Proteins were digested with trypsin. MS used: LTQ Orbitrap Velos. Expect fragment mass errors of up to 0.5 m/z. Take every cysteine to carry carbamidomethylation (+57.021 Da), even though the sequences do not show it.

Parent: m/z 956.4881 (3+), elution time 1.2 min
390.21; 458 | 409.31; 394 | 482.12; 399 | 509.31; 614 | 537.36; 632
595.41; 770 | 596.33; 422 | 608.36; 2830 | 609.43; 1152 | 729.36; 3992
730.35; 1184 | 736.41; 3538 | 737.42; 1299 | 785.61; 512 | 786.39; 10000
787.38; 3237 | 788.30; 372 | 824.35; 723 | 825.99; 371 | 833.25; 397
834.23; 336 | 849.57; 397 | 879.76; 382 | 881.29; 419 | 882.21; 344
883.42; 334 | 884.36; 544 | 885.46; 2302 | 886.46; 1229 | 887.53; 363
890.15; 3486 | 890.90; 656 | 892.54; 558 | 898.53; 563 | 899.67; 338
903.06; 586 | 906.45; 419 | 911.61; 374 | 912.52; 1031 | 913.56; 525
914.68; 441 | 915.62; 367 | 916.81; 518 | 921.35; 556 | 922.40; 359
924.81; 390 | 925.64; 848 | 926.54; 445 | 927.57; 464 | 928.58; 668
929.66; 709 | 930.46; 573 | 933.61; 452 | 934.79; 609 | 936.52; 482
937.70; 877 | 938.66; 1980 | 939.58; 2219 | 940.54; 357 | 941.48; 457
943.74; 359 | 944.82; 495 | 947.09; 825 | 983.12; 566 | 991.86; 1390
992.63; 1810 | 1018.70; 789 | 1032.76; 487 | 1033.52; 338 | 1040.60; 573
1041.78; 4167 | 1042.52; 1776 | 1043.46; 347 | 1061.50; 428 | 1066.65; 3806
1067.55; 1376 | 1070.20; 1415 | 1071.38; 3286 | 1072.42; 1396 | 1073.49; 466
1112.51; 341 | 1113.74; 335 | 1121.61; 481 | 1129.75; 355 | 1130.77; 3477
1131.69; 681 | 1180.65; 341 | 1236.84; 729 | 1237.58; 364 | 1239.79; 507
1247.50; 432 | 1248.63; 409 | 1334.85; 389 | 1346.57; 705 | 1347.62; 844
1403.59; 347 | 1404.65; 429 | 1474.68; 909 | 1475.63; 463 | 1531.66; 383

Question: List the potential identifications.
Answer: AQPVLVQPGQTGAM[Oxidation]TSTLWVGPEIQDK, probability 99%

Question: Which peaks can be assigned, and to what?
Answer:
390.21 y3
729.36 y6
786.39 y7
885.46 y8
1071.38 y9
925.64 y17^2+
1066.65 y20^2+
1130.77 y21^2+
1334.85 y25^2+
509.31 b5
608.36 b6
736.41 b7
991.86 b19^2+
1041.78 b20^2+
1070.20 b21^2+
890.15 b18-H2O^2+
609.43 b6 iso1
730.35 y6 iso1
787.38 y7 iso1
886.46 y8 iso1
1072.42 y9 iso1

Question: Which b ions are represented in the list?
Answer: b5, b6, b7, b19, b20 and b21.

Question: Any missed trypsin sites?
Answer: No missed cleavages.

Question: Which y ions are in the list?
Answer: y3, y6, y7, y8, y9, y17, y20, y21 and y25.